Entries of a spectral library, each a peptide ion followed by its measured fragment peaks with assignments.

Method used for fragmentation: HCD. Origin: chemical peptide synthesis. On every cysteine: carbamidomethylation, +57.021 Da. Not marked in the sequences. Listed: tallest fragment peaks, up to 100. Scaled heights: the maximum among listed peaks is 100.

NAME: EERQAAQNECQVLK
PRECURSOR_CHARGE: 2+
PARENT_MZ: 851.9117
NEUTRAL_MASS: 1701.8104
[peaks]
107.520[2]
128.057[3]
129.101[11] [y1-H2O]
135.411[3]
147.112[16] [y1]
191.984[6]
219.565[3]
224.968[3]
243.059[6]
260.197[36] [y2]
289.095[6] [int(CQ)]
359.266[10] [y3]
415.196[7] [b3]
532.181[6] [int(QNEC)]
597.572[7]
614.279[10] [b5]
617.263[11]
617.790[7]
627.281[8]
635.237[6]
647.354[10] [y5]
647.887[8]
658.296[7]
664.264[9] [b11-NH3^2]
672.781[29] [b11^2]
684.332[6]
685.323[10] [b6]
699.077[6]
708.826[7]
713.310[8] [b12-H2O^2]
713.807[12] [b12-NH3^2]
722.311[28] [b12^2]
722.849[14]
723.371[8]
776.400[6] [y6]
778.857[7] [b13^2]
787.391[45] [y13^2]
788.360[6]
806.423[7]
821.784[6]
842.386[13]
842.908[89] [precursor-H2O^2]
843.403[100] [precursor-NH3^2]
873.394[6]
890.442[7] [y7]
991.737[8]
1024.460[6]
1056.473[14] [b9]
1089.528[10] [y9]
1093.406[6]
1216.532[7]
1228.576[7]
1344.565[19] [b11]
1415.635[12] [a12]
1443.627[33] [b12]
1483.875[6]
1504.819[7]
1528.741[7]
1556.704[20] [b13]
1600.523[6]
1615.588[6]
How sure: 99%

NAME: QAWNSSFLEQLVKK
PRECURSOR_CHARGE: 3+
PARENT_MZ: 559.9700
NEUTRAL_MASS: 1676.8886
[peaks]
110.071[5]
120.081[74] [imm F]
127.087[3]
129.066[5]
129.102[55] [y1-H2O]
130.065[14]
130.086[14] [y1-NH3]
132.081[7]
136.075[5]
147.113[23] [y1]
154.098[5]
155.082[30]
157.061[4]
159.092[100] [imm W]
170.060[10]
171.113[4]
172.108[16] [a2]
173.129[4]
174.087[5] [int(NS-CO)]
175.119[5]
182.093[13] [b2-H2O]
183.076[9] [b2-NH3]
185.165[4] [int(LV-CO)]
187.087[19]
199.180[4]
200.103[8] [b2]
201.100[4]
202.083[11] [int(NS)]
207.113[9] [int(SF-CO)]
213.159[4] [int(LV)]
214.098[4]
215.102[6]
215.139[6] [int(LE-CO)]
228.171[10] [int(VK)]
230.129[4]
233.129[6]
233.164[11] [int(FL-CO)]
235.108[6] [int(SF)]
240.098[5] [int(EQ-H2O)]
242.150[8] [int(QL)]
243.137[7] [int(LE)]
257.197[9] [y2-H2O]
258.109[8] [int(EQ)]
261.123[3]
261.159[6] [int(FL)]
271.104[6]
275.208[36] [y2]
276.122[4]
284.103[14]
299.701[3] [y5-NH3^2]
301.129[10] [int(WN)]
302.119[4]
304.130[6]
310.633[5]
325.186[4]
328.187[4]
329.189[6]
341.162[4]
341.218[5] [int(QLV)]
353.182[14] [int(LEQ-H2O)]
369.155[8] [b3-NH3]
371.192[27] [int(LEQ)]
374.277[21] [y3]
429.277[7] [y7^2]
438.177[3]
470.260[6] [int(EQLV)]
482.209[12]
483.203[6] [b4-NH3]
484.266[7]
487.360[17] [y4]
502.816[9] [y8^2]
546.328[6] [y9^2]
551.233[8]
569.248[10] [b5-H2O]
570.241[6]
583.345[4]
589.847[7] [y10^2]
597.408[5]
598.395[14] [y5-NH3]
599.388[4]
615.418[21] [y5]
620.254[7]
631.343[5]
638.261[18]
646.862[6] [y11^2]
656.277[16] [b6-H2O]
709.425[4]
726.457[10] [y6-H2O]
727.447[4]
731.406[3]
744.462[47] [y6]
775.345[6]
785.335[9]
803.346[15] [b7-H2O]
857.546[36] [y7]
916.429[5] [b8-H2O]
1004.617[16] [y8]
1091.643[9] [y9]
1178.683[7] [y10]
1292.724[5] [y11]
How sure: 99%

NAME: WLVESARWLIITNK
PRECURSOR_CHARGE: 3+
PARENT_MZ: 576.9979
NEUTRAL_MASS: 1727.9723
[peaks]
110.071[10]
120.081[30]
129.102[94] [y1-H2O]
130.065[23]
130.086[19] [y1-NH3]
132.081[25]
136.076[13]
144.080[6]
147.113[35] [y1]
159.092[100] [imm W]
170.060[64]
173.128[7]
175.119[20]
183.149[8]
184.110[7]
185.165[16]
186.125[5]
187.086[18]
189.126[7]
197.128[8]
198.125[7]
199.179[8]
200.143[30]
201.122[13]
209.092[9]
211.143[5]
213.159[7]
215.138[8]
216.098[5]
217.133[5]
226.118[35]
227.154[16]
227.176[7]
229.117[7]
233.164[8]
244.129[22] [y2-NH3]
255.149[69]
261.156[44] [y2]
272.176[88] [a2]
283.144[13]
288.203[18]
300.171[26] [b2]
327.167[9]
339.201[6]
345.177[10] [y3-NH3]
354.216[6]
362.203[49] [y3]
464.275[9]
475.286[18] [y4]
528.805[5]
543.287[6]
588.371[9] [y5]
601.355[7] [y10^2]
614.315[10]
656.873[7] [y11-H2O^2]
665.877[10] [y11^2]
666.378[11] [y11^2 M+1]
670.853[8]
706.378[22]
708.361[11]
715.410[28] [y12^2]
718.375[8]
727.420[7]
729.373[6]
743.394[7]
771.953[12] [y13^2]
799.464[6]
814.457[5] [a7]
821.447[5]
828.464[5]
841.479[5]
842.448[24] [b7]
846.470[7]
856.468[13]
892.482[5]
927.544[13]
941.554[7]
955.538[45]
957.556[5]
969.544[7]
1040.614[18]
1041.630[9]
1056.604[11]
1057.592[6]
1068.620[38]
1070.615[6]
1125.644[8]
1141.645[7]
1151.651[6]
1153.703[7]
1169.662[6]
1181.709[10]
1184.669[8] [y10-NH3]
1185.648[6]
1237.699[5]
1283.731[7]
1284.708[9]
1285.685[6]
1330.761[5] [y11]
1397.773[5]
How sure: 99%

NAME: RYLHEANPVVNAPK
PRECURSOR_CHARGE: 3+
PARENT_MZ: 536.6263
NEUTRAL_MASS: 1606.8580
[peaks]
110.071[6] [imm H]
129.102[7] [y1-H2O]
147.113[3] [y1]
157.133[2]
169.133[3] [int(PV-CO)]
171.113[3]
173.092[3]
186.087[2] [int(AN)]
197.128[2] [int(PV)]
199.108[2]
226.154[4] [y2-H2O]
233.129[3]
244.165[19] [y2]
261.123[2]
271.664[8]
285.661[28] [b4^2]
296.197[2] [int(PVV)]
307.144[3]
315.202[5] [y3]
336.185[12]
350.182[65] [b5^2]
362.722[48] [y7^2]
371.704[5]
376.696[2] [b6-H2O^2]
385.701[59] [b6^2]
386.699[6]
402.716[7]
405.260[2] [a3]
410.238[2] [int(NPVV)]
419.744[6] [y8^2]
420.207[7]
428.725[21]
429.237[11]
433.256[12] [b3]
433.716[3] [b7-H2O^2]
434.208[14] [b7-NH3^2]
438.236[3]
442.722[100] [b7^2]
449.236[2]
477.255[2]
481.279[8] [int(PVVNA)]
491.249[20] [b8^2]
500.262[2]
502.576[7]
502.910[7]
509.272[5]
516.287[2]
518.275[4]
519.258[2]
521.619[7]
524.595[2]
524.950[3]
525.281[3]
525.606[2]
526.785[8]
528.317[24] [y5]
529.948[3]
530.266[6]
530.621[19] [precursor-H2O^3]
530.952[98] [precursor-NH3^3]
532.277[3]
540.783[14] [b9^2]
543.815[4]
544.320[9]
570.315[23] [b4]
576.256[3]
576.768[2]
588.310[3] [y11^2]
590.320[7] [b10^2]
595.321[3]
600.860[2]
611.785[9]
618.320[7]
627.383[10] [y6]
638.828[2] [b11-NH3^2]
647.338[10] [b11^2]
661.323[4]
674.347[4] [b12-NH3^2]
680.875[2]
682.858[9] [b12^2]
699.360[8] [b5]
704.836[11]
707.408[2] [y7-NH3]
717.389[2]
724.435[71] [y7]
724.899[2]
753.372[2] [b6-NH3]
770.396[9] [b6]
787.423[3]
812.291[3]
838.479[22] [y8]
849.449[3]
871.387[2]
884.437[26] [b7]
887.396[2]
889.395[2]
909.516[14] [y9]
920.484[3]
975.354[2]
1038.574[3]
How sure: 99%